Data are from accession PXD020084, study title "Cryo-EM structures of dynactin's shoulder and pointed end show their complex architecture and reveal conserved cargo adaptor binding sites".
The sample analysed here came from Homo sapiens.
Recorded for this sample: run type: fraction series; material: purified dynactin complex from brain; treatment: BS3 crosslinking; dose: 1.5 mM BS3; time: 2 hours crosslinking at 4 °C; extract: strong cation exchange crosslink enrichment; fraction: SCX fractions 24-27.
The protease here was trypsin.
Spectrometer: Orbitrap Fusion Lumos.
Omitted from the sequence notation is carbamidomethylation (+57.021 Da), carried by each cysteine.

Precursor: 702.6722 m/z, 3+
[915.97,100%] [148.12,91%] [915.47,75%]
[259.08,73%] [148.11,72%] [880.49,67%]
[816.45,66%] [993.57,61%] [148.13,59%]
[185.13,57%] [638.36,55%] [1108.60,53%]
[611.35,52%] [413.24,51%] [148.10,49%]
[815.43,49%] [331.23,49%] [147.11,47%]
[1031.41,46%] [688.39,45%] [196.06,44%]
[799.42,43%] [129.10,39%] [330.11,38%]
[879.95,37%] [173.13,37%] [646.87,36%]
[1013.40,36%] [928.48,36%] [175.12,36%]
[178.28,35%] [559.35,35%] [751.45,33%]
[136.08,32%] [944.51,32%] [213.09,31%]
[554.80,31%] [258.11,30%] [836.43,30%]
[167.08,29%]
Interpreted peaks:
129.10 y1-H2O
147.11 y1
213.09 b2-CH4SO
259.08 b2-H2O
330.11 b3-H2O
331.23 y3
413.24 int(VEAL)
559.35 y5
688.39 y6
799.42 y7-NH3
815.43 y14++
816.45 y7
879.95 y15++
915.47 y16++
915.97 y16++ 13C
944.51 y8
1031.41 b9-H2O
Peptide: EM(+15.99)AEERAESLQQEVEALK, 99%
Mods: oxidation on M2; Precursor error: +0.1 ppm; Bond coverage: 9 of 17; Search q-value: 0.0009; From protein: Dynactin subunit 1 (DCTN1, Q14203); Taxon: Homo sapiens; Neutral mass: 2104.995 Da; Residues the ladder does not order: E1-M2, E5-L10, V14-E15, A16-L17